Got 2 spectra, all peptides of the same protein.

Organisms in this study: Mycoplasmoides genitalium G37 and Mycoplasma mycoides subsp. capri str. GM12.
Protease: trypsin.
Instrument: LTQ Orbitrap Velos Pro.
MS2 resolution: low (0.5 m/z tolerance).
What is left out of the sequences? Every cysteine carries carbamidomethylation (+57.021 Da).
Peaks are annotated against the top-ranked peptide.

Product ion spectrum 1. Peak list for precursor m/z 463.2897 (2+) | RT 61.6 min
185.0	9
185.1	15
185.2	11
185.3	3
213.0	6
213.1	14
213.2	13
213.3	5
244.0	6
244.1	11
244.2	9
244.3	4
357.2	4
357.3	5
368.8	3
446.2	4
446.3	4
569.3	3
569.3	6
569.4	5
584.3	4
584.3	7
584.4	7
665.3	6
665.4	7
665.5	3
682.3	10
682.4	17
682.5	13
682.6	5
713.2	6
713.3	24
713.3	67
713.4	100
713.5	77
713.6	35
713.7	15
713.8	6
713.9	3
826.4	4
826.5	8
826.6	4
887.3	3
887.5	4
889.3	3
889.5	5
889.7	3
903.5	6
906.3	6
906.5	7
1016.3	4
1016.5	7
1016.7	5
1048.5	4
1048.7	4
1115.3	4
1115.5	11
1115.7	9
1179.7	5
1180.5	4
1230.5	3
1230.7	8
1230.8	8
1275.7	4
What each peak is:
mz,ion
713.4,y6
682.4,b6
185.1,a2
213.1,b2
244.1,y2
826.5,y7
584.3,y5
665.4,b6-17
569.3,b5
357.3,y3
Leading candidate: VIENLLPK
Estimated probability: 98%

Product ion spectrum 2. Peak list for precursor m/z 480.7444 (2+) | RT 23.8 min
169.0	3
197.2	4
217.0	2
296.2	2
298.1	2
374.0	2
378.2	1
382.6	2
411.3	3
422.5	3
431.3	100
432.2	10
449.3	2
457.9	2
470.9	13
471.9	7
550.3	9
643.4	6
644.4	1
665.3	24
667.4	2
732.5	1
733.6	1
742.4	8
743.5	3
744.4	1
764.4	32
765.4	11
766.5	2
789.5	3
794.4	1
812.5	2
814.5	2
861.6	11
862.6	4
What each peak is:
mz,ion
431.3,y8^2
764.4,y7
665.3,y6
765.4,y7 iso1
861.6,y8
550.3,y5
862.6,y8 iso1
197.2,b2
411.3,b4
169.0,a2
422.5,y8-18^2
449.3,y4
296.2,b3
378.2,y3
Leading candidate: VPVDTACAK
Estimated probability: 99%

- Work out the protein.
  Phosphoglycerate kinase (pgk, P62415, Mycoplasma mycoides).

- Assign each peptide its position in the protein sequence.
  VIENLLPK (217-224), VPVDTACAK (272-280).

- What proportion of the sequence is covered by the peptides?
  A total of 17 of 404 residues (4%).